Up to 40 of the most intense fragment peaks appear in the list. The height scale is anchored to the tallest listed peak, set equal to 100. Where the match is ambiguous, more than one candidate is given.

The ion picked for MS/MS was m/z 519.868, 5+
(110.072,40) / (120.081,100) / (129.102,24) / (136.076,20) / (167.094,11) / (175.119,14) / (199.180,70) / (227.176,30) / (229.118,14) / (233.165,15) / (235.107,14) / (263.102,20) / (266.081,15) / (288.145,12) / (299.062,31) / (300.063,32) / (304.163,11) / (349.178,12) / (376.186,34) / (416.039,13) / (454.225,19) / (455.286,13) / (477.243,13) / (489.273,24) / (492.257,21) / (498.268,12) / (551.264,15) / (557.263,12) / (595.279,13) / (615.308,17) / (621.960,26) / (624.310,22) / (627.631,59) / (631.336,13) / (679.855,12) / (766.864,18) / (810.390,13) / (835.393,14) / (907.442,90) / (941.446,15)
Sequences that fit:
  LIIDFIPNHTSDKH[Carbamidomethyl]PWFQSSR, 0.85
  other, 0.15
Modified residues: carbamidomethylation on H14
Theoretical neutral mass: 2594.3030 Da
Intensity explained: 70%
Bonds covered: 13 of 20
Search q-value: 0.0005
Protein's organism: Mus musculus
Precursor neutral mass: 2594.304 Da
Annotation:
(110.072,40) "immonium H" / (120.081,100) "immonium F" / (129.102,24) "unknown" / (136.076,20) "unknown" / (167.094,11) "unknown" / (175.119,14) "y1" / (199.180,70) "a2" / (227.176,30) "b2" / (229.118,14) "int. ID" / (233.165,15) "unknown" / (235.107,14) "int. DF-CO" / (263.102,20) "int. DF" / (266.081,15) "unknown" / (288.145,12) "unknown" / (299.062,31) "unknown" / (300.063,32) "unknown" / (304.163,11) "unknown" / (349.178,12) "unknown" / (376.186,34) "int. IDF" / (416.039,13) "unknown" / (454.225,19) "y7++" / (455.286,13) "b4" / (477.243,13) "y4" / (489.273,24) "int. IIDF" / (492.257,21) "unknown" / (498.268,12) "unknown" / (551.264,15) "y8++" / (557.263,12) "y13+++" / (595.279,13) "y14+++" / (615.308,17) "y9++" / (621.960,26) "unknown" / (624.310,22) "y5" / (627.631,59) "y15+++" / (631.336,13) "unknown" / (679.855,12) "unknown" / (766.864,18) "y12++" / (810.390,13) "y6" / (835.393,14) "y13++" / (907.442,90) "y7" / (941.446,15) "unknown"

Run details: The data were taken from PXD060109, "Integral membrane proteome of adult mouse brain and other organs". Organism(s): Mus musculus. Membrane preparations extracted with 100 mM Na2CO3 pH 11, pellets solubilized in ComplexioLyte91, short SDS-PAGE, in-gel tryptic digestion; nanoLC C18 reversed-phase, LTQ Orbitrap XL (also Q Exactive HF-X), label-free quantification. The sample: genotype: wild type; material: kidney; extract: integral membrane fraction (carbonate-extracted); time: adult. Digestion protease: trypsin.